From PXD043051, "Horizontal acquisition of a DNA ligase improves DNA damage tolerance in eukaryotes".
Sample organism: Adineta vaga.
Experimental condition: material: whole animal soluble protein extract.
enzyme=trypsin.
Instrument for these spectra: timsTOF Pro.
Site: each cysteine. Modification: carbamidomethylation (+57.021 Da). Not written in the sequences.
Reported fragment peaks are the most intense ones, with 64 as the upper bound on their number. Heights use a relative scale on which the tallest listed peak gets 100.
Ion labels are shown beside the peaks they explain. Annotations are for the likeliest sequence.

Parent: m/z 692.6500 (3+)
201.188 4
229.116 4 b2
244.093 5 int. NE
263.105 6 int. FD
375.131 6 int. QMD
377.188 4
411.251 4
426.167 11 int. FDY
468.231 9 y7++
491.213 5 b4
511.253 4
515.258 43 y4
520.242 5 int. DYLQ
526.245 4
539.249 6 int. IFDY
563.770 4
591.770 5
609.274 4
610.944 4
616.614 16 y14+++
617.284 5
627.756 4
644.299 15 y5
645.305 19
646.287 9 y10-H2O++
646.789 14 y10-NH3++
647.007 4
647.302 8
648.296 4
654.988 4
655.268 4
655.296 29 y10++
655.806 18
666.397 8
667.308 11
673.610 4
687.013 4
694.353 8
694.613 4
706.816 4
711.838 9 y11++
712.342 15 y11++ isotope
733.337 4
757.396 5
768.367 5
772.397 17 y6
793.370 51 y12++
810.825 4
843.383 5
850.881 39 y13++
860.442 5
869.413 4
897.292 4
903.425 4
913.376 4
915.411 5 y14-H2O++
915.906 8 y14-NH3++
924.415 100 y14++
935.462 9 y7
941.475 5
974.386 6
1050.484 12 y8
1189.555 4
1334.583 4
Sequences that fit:
1. DIFDYLQMDYKEPNER (confidence 99%)
Modifications: none
Elemental formula: C92H134N22O31S
Calculated monoisotopic mass: 2074.9306 Da
Mass error: -1.2 ppm
Share of listed intensity explained: 68%
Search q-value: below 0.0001
Stretches of unproven order: D1-I2, Q7-M8, P13-R16